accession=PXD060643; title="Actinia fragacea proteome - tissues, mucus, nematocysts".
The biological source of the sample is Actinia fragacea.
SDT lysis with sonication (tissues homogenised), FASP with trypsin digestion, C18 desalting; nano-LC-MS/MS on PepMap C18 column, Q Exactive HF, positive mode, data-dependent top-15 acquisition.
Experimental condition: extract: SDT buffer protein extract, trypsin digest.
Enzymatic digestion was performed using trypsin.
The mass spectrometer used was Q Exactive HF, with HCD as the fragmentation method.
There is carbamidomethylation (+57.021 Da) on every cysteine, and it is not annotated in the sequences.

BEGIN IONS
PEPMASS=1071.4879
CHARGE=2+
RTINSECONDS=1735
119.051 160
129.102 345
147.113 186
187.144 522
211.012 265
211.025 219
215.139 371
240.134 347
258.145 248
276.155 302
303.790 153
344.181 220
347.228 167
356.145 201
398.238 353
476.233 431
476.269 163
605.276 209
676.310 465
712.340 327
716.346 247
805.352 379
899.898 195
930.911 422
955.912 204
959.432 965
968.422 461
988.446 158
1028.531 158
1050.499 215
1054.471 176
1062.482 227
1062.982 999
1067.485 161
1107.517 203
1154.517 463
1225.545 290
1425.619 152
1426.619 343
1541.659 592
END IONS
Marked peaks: 147.113 is y1 +K, 276.155 is y2 +E, 476.233 is y4 +AE, 605.276 is y5 +E, 676.310 is y6 +A, 805.352 is y7 +E, 968.422 is y8 +Y, 1067.485 is y9 +V, 1154.517 is y10 +S, 1225.545 is y11 +A, 1426.619 is y13 +SN, 1541.659 is y14 +D, 899.898 is y16²⁺ +EK, 215.139 is b2 +TL, 344.181 is b3 +E, 716.346 is b6 +EKD, 988.446 is b9 +SNA, 129.102 is y1-H2O, 258.145 is y2-H2O, 955.912 is y17-NH3²⁺, 187.144 is a2, 1062.482 is parent-H2O²⁺, 1062.982 is parent-NH3²⁺
Assignment: TLEEKDSNASVYEAEAEEK, probability 99%
Bonds covered: 14 of 18
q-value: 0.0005
Measured neutral mass: 2140.961 Da
Stretches of unproven order: T1-L2, E4-K5, S7-N8, A16-E17